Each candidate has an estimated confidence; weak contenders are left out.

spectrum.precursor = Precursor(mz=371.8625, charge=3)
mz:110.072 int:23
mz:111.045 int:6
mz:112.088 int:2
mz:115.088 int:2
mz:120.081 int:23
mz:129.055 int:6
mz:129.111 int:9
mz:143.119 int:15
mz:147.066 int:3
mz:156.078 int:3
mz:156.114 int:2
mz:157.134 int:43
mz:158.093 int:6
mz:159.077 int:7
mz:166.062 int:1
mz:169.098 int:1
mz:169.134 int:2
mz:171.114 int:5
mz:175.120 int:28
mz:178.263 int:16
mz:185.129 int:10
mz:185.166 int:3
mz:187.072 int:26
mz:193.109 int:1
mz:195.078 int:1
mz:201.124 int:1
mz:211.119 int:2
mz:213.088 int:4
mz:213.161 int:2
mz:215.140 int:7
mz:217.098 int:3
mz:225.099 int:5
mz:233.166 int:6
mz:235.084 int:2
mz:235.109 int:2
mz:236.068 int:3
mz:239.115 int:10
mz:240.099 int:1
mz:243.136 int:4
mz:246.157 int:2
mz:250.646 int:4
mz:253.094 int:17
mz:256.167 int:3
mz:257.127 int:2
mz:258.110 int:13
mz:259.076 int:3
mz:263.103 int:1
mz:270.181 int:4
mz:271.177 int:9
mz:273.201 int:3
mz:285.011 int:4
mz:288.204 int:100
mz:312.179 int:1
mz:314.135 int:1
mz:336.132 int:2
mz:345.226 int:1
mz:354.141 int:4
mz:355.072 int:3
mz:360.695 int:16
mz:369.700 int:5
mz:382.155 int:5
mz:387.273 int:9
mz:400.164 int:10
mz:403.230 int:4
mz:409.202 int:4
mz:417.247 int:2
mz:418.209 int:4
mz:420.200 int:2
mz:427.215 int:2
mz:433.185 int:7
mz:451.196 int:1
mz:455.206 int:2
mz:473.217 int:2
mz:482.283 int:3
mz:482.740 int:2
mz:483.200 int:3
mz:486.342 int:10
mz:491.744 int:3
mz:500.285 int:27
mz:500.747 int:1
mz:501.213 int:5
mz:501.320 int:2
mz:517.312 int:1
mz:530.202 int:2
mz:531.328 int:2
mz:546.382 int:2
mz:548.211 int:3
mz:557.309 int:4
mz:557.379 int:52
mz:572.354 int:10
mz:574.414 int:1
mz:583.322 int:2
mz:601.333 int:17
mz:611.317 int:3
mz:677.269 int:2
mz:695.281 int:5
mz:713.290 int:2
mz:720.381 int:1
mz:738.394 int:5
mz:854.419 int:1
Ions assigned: y1 +R = 175.120; y2 +L = 288.204; y3 +D = 403.230; y4 +P = 500.285; y4++ = 250.646; y5 +T = 601.333; y6 +H = 738.394; y6++ = 369.700; y7++ +D = 427.215; y8++ +F = 500.747; b4++ = 257.127; y1-NH3 = 158.093; y2-NH3 = 271.177; y5-H2O = 583.322; y6-H2O = 720.381; y6-H2O++ = 360.695; y7-H2O++ = 418.209; y8-H2O++ = 491.744; a2 = 233.166; internal TPD = 314.135; internal DHT-H2O = 336.132; internal DHT = 354.141; internal FDH = 400.164; internal DHTP = 451.196; internal FDHT = 501.213; Imm-H = 110.072; Imm-R-NH3 = 112.088; Imm-F = 120.081
Likeliest peptide: LFDHTPDLR [very strong]
Mods: none | Matched intensity: 43% | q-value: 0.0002 | Organism: Rhizobium etli | Order taken from the database: none
Likely co-fragmented peptide: AIAVVLR (2+, m/z 371.25): b2 = 185.129; b3 = 256.167; y3 = 387.273; y4 = 486.342; y5 = 557.379

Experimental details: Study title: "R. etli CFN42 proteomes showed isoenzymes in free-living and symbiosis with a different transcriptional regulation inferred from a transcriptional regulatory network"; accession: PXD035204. The sample originates from Rhizobium etli CFN 42. Recorded for this sample: strain: CFN42; material: bacteroids from root nodules; setting: symbiosis with Phaseolus vulgaris; time: 18 days post-inoculation. The protease used was trypsin. MS instrument: LTQ | fragmentation: HCD.